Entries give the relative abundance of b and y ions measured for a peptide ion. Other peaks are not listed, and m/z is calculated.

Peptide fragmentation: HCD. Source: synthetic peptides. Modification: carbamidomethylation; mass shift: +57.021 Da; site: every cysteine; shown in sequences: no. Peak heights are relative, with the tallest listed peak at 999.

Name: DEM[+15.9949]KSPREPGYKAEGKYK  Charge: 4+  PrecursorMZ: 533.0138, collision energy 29
- (147.1128 368) "y1"
- (245.0768 473) "b2"
- (310.1761 263) "y2"
- (348.1898 683) "y6++"
- (392.1122 210) "b3"
- (412.2372 210) "y7++"
- (430.7002 53) "b7++"
- (478.8943 53) "b12+++"
- (493.7689 53) "y8++"
- (495.2215 263) "b8++"
- (502.5733 421) "b13+++"
- (508.2719 526) "y13+++"
- (522.2797 105) "y9++"
- (537.2826 946) "y14+++"
- (545.5875 210) "b14+++"
- (570.8060 631) "y10++"
- (572.2586 263) "b10++"
- (579.9810 526) "y15+++"
- (607.2930 421) "b16+++"
- (624.3351 526) "y5"
- (628.9927 999) "y16+++"
- (653.7902 841) "b11++"
- (661.6474 421) "b17+++"
- (695.3723 841) "y6"
- (717.8377 421) "b12++"
- (805.4203 105) "y14++"

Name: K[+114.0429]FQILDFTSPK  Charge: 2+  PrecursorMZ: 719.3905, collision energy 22
- (244.1656 260) "y2"
- (331.1976 180) "y3"
- (390.2136 569) "b2"
- (432.2453 80) "y4"
- (518.2722 400) "b3"
- (579.3137 220) "y5"
- (631.3562 440) "b4"
- (694.3406 360) "y6"
- (744.4403 220) "b5"
- (807.4247 589) "y7"
- (859.4672 160) "b6"
- (920.5088 559) "y8"
- (1006.5356 60) "b7"
- (1048.5674 999) "y9"
- (1107.5834 100) "b8"
- (1194.6154 210) "b9"
- (1195.6357 250) "y10"

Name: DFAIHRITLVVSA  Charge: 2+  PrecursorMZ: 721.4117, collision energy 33
- (177.0870 330) "y2"
- (276.1554 80) "y3"
- (370.6956 30) "b6++"
- (427.2376 60) "b7++"
- (477.7614 569) "b8++"
- (534.3035 999) "b9++"
- (583.8376 939) "b10++"
- (633.3719 170) "b11++"
- (676.8879 70) "b12++"
- (740.3839 70) "b6"
- (853.4679 50) "b7"
- (858.5407 40) "y8"
- (954.5156 120) "b8"
- (995.5997 80) "y9"
- (1067.5996 250) "b9"
- (1166.6681 380) "b10"
- (1265.7365 110) "b11"

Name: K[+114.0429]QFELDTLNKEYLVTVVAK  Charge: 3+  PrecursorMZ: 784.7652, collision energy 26
- (147.1128 240) "y1"
- (218.1499 420) "y2"
- (317.2183 310) "y3"
- (371.2037 549) "b2"
- (416.2867 90) "y4"
- (488.7404 50) "b7++"
- (517.3344 240) "y5"
- (518.2722 220) "b3"
- (545.2824 30) "b8++"
- (575.3475 200) "y10++"
- (602.3038 20) "b9++"
- (616.4028 310) "y6"
- (632.3690 240) "y11++"
- (647.3148 170) "b4"
- (666.3513 40) "b10++"
- (688.9110 70) "y12++"
- (729.4869 320) "y7"
- (730.8726 310) "b11++"
- (739.4349 579) "y13++"
- (760.3988 240) "b5"
- (796.9484 140) "y14++"
- (812.4043 170) "b12++"
- (853.4904 200) "y15++"
- (868.9464 140) "b13++"
- (875.4258 370) "b6"
- (892.5502 569) "y8"
- (918.0117 230) "y16++"
- (969.0044 160) "b15++"
- (976.4734 220) "b7"
- (991.5459 999) "y17++"
- (1018.5386 120) "b16++"
- (1021.5928 519) "y9"
- (1055.5752 180) "y18++"
- (1068.0728 40) "b17++"
- (1089.5575 200) "b8"
- (1149.6877 130) "y10"
- (1203.6005 110) "b9"
- (1263.7307 120) "y11"

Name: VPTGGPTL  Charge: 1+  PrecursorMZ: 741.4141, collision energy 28
- (197.1284 170) "b2"
- (233.1496 30) "y2"
- (298.1761 120) "b3"
- (330.2024 460) "y3"
- (355.1976 110) "b4"
- (387.2238 140) "y4"
- (412.2191 360) "b5"
- (444.2453 180) "y5"
- (509.2718 70) "b6"
- (545.2930 140) "y6"
- (610.3195 230) "b7"
- (642.3457 999) "y7"